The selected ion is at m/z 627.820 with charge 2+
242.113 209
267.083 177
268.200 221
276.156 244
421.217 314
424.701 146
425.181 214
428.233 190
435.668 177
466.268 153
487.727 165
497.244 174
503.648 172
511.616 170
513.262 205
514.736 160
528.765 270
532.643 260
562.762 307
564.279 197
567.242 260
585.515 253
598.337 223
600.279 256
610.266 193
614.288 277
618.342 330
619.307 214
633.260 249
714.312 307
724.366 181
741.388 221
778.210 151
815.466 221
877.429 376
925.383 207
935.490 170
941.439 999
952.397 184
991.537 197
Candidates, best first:
1. LSINLFM[+15.9949]GSEK [probable]
Chemical formula: C55H91N13O18S
Monoisotopic mass: 1253.6326 Da
Matched intensity: 24%
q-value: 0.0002
Marked peaks: 276.156 -> y2+, 567.242 -> y5+, 714.312 -> y6+, 941.439 -> y8+, 562.762 -> y10-NH3++, 619.307 -> precursor-NH3++

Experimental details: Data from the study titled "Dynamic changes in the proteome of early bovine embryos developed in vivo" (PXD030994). The sample comes from Bos taurus. Proteins were subjected to digestion with trypsin. Spectra were acquired on timsTOF Pro.